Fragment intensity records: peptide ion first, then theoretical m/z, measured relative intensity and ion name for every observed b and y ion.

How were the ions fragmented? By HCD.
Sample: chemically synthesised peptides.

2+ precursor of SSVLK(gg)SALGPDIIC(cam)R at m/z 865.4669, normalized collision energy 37
175.071 <6>[b2] 175.119 <14>[y1] 274.140 <19>[b3]
335.150 <11>[y2] 387.224 <6>[b4] 448.234 <10>[y3]
561.318 <44>[y4] 629.362 <4>[b5] 676.345 <3>[y5]
716.394 <1>[b6] 773.397 <24>[y6] 787.431 <2>[b7]
830.419 <75>[y7] 943.503 <43>[y8] 1014.540 <36>[y9]
1101.572 <100>[y10] 1343.710 <24>[y11] 1456.794 <7>[y12]

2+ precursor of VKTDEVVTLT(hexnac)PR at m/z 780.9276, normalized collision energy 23
228.171 <90>[b2] 272.172 <24>[y2] 329.218 <8>[b3]
444.245 <25>[b4] 573.288 <18>[b5] 672.356 <33>[b6]
731.393 <34>[y11++] 771.425 <31>[b7] 790.430 <37>[y5]
889.499 <43>[y6] 985.556 <18>[b9] 988.567 <19>[y7]
1117.610 <31>[y8] 1232.637 <24>[y9] 1333.685 <100>[y10]

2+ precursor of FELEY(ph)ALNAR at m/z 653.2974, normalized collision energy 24
175.119 <4>[y1] 246.156 <4>[y2] 277.118 <57>[b2]
360.199 <12>[y3] 390.202 <15>[b3] 458.700 <4>[y7++]
473.283 <8>[y4] 515.242 <100>[y8++] 519.245 <6>[b4]
544.320 <13>[y5] 579.763 <7>[y9++] 762.275 <4>[b5]
787.350 <33>[y6] 916.392 <33>[y7] 946.396 <5>[b7]
1029.476 <54>[y8] 1158.519 <2>[y9]

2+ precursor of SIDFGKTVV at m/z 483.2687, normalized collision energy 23
118.086 <18>[y1] 201.123 <45>[b2] 217.155 <2>[y2]
316.150 <16>[b3] 446.297 <2>[y4] 503.319 <16>[y5]
648.335 <18>[b6] 650.387 <19>[y6] 749.383 <10>[b7]
765.414 <100>[y7] 848.451 <18>[b8]

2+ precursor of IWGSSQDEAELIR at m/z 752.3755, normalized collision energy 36
175.119 <20>[y1] 288.203 <6>[y2] 300.171 <16>[b2]
357.192 <5>[b3] 401.287 <14>[y3] 530.330 <7>[y4]
601.367 <21>[y5] 730.409 <32>[y6] 845.436 <25>[y7]
973.495 <12>[y8] 1060.527 <22>[y9] 1147.559 <19>[y10]
1204.580 <100>[y11] 1390.660 <6>[y12]

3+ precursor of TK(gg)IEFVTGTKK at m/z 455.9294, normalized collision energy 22
147.113 <4>[y1] 217.142 <2>[y4++] 267.666 <32>[y5++]
293.663 <1>[b4++] 317.200 <9>[y6++] 344.193 <6>[b2]
367.198 <3>[b5++] 376.255 <2>[y3] 390.734 <7>[y7++]
416.732 <9>[b6++] 433.277 <30>[y4] 455.256 <55>[y8++]
457.277 <4>[b3] 467.256 <9>[b7++] 511.798 <15>[y9++]
534.325 <100>[y5] 586.320 <13>[b4] 632.867 <4>[y10++]
633.393 <14>[y6] 733.388 <75>[b5] 780.461 <6>[y7]
832.456 <21>[b6]

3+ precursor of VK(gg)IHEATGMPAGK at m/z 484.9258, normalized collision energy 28
147.113 <11>[y1] 186.616 <8>[y4++] 204.134 <28>[y2]
275.171 <8>[y3] 296.682 <26>[b4++] 331.171 <6>[y7++]
342.214 <8>[b2] 361.203 <51>[b5++] 372.224 <100>[y4]
396.722 <39>[b6++] 447.246 <29>[b7++] 455.298 <3>[b3]
475.756 <17>[b8++] 499.740 <32>[y10++] 503.265 <26>[y5]
541.277 <13>[b9++] 556.282 <74>[y11++] 560.286 <55>[y6]
589.803 <5>[b10++] 592.357 <30>[b4] 625.322 <2>[b11++]
653.832 <3>[b12++] 661.334 <72>[y7] 677.351 <82>[y12++]
732.371 <51>[y8] 792.436 <7>[b6] 861.413 <28>[y9]
893.484 <4>[b7] 950.505 <10>[b8] 998.472 <7>[y10]
1081.546 <15>[b9]

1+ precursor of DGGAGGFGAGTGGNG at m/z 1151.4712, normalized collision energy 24
415.157 <5>[b6] 462.194 <25>[y6] 533.231 <36>[y7]
562.226 <10>[b7] 590.253 <100>[y8] 619.247 <10>[b8]
690.284 <59>[b9] 737.321 <34>[y9] 747.306 <22>[b10]
794.343 <24>[y10] 848.353 <40>[b11] 851.364 <45>[y11]
905.375 <15>[b12] 922.401 <11>[y12] 962.396 <11>[b13]
979.423 <18>[y13] 1036.444 <6>[y14] 1076.439 <30>[b14]

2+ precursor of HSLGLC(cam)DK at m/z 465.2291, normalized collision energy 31
147.113 <24>[y1] 225.098 <100>[b2] 262.140 <16>[y2]
338.182 <24>[b3] 395.204 <7>[b4] 422.170 <24>[y3]
508.288 <9>[b5] 535.254 <3>[y4] 592.276 <19>[y5]
668.318 <2>[b6] 705.360 <25>[y6] 792.392 <43>[y7]

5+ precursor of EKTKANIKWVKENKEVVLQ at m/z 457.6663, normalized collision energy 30
147.076 <100>[y1] 258.145 <5>[b2] 260.160 <12>[y2]
359.193 <4>[b3] 393.229 <3>[b7++] 400.236 <7>[b10+++]
442.935 <5>[b11+++] 457.277 <21>[b8++] 487.287 <4>[b4]
538.319 <4>[y13+++] 550.317 <11>[b9++] 566.661 <10>[b14+++]
599.851 <10>[b10++] 600.012 <4>[y15+++] 609.676 <15>[b15+++]
642.698 <27>[b16+++] 663.898 <4>[b11++] 672.367 <4>[b6]
675.721 <16>[b17+++] 676.393 <12>[y17+++] 686.385 <4>[y11++]
750.433 <7>[y12++] 785.452 <16>[b7] 849.489 <3>[b14++]
913.547 <3>[b8] 914.010 <5>[b15++]

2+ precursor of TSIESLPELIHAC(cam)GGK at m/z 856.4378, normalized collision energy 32
189.087 <8>[b2] 261.156 <6>[y3] 302.171 <5>[b3]
421.186 <6>[y4] 431.214 <5>[b4] 492.223 <10>[y5]
518.246 <4>[b5] 541.277 <9>[y10++] 597.819 <2>[y11++]
629.282 <25>[y6] 631.330 <1>[b6] 742.366 <9>[y7]
762.398 <2>[y14++] 855.451 <8>[y8] 984.493 <3>[y9]
1081.546 <100>[y10] 1194.630 <9>[y11] 1281.662 <13>[y12]
1410.705 <9>[y13] 1523.789 <1>[y14]